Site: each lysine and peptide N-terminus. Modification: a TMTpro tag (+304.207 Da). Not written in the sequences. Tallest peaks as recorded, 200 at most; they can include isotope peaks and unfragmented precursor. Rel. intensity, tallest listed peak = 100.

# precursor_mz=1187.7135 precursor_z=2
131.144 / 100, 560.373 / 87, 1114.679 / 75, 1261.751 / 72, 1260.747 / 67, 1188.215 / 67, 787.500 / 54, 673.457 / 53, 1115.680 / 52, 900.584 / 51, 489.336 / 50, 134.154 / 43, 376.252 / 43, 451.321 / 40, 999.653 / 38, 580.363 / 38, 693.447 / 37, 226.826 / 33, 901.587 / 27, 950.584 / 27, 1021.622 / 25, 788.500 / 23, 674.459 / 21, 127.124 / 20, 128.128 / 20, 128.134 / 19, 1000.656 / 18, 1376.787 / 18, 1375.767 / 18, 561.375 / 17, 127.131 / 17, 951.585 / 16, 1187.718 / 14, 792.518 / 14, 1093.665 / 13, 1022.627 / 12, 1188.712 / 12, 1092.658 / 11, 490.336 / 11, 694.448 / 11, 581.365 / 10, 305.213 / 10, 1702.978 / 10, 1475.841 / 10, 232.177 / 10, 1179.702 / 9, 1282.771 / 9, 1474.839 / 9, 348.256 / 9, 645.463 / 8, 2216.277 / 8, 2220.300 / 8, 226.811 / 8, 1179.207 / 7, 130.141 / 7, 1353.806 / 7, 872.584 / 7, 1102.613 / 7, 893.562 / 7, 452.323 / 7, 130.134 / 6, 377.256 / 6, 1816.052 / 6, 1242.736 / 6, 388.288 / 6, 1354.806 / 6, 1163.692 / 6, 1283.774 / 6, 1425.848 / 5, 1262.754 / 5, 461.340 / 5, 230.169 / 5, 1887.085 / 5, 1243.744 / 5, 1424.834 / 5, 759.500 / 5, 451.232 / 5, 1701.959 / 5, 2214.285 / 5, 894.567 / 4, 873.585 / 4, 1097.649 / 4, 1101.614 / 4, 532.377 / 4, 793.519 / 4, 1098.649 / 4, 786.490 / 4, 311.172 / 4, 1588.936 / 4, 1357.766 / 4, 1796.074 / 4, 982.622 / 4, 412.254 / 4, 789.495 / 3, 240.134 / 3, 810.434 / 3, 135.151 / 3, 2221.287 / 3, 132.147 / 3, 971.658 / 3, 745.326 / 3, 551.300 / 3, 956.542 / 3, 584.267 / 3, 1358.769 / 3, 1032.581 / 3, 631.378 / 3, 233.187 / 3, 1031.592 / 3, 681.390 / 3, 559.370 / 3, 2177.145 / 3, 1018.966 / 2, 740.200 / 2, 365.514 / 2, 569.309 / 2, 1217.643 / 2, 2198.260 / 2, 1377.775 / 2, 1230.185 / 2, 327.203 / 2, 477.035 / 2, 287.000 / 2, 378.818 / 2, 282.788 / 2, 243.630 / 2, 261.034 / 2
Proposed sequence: ALAINLVDPAAAGTVIEK
ID confidence: almost certain, 99%
Alternatives: nothing close
Modifications: only the fixed ones; Elemental formula: C95[13C]14H186N22[15N]4O31; Backbone bonds with an ion: 17 of 17; Residues whose order the peaks leave open: none
Assigned peaks: 127.124 -> reporter; 127.131 -> reporter; 128.128 -> reporter; 128.134 -> reporter; 130.134 -> reporter; 130.141 -> reporter; 131.144 -> reporter; 132.147 -> reporter; 134.154 -> reporter; 135.151 -> reporter; 240.134 -> internal PAA; 305.213 -> whole tag; 311.172 -> internal PAAA; 327.203 -> internal NLV; 348.256 -> a1; 376.252 -> b1; 377.256 -> b1 isotope; 412.254 -> internal LAIN; 451.321 -> y1; 452.323 -> y1 isotope; 461.340 -> a2; 489.336 -> b2; 490.336 -> b2 isotope; 532.377 -> a3; 560.373 -> b3; 561.375 -> b3 isotope; 580.363 -> y2; 581.365 -> y2 isotope; 645.463 -> a4; 673.457 -> b4; 674.459 -> b4 isotope; 693.447 -> y3; 694.448 -> y3 isotope; 759.500 -> a5; 787.500 -> b5; 788.500 -> b5 isotope; 792.518 -> y4; 793.519 -> y4 isotope; 872.584 -> a6; 873.585 -> a6 isotope; 893.562 -> y5; 894.567 -> y5 isotope; 900.584 -> b6; 901.587 -> b6 isotope; 950.584 -> y6; 951.585 -> y6 isotope; 971.658 -> a7; 982.622 -> b7-NH3; 999.653 -> b7; 1000.656 -> b7 isotope; 1021.622 -> y7; 1022.627 -> y7 isotope; 1092.658 -> y8; 1093.665 -> y8 isotope; 1097.649 -> b8-NH3; 1098.649 -> b8-NH3 isotope; 1114.679 -> b8; 1115.680 -> b8 isotope; 1163.692 -> y9; 1179.207 -> p-NH3++; 1179.702 -> p-NH3++ isotope; 1187.718 -> p++; 1242.736 -> y10-H2O; 1243.744 -> y10-H2O isotope; 1260.747 -> y10; 1261.751 -> y10 isotope; 1262.754 -> y10 2nd isotope; 1282.771 -> b10; 1283.774 -> b10 isotope; 1353.806 -> b11; 1354.806 -> b11 isotope; 1357.766 -> y11-H2O; 1358.769 -> y11-H2O isotope; 1375.767 -> y11; 1424.834 -> b12; 1425.848 -> b12 isotope; 1474.839 -> y12; 1475.841 -> y12 isotope; 1701.959 -> y14

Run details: Digest: trypsin. MS used: Orbitrap Fusion Lumos.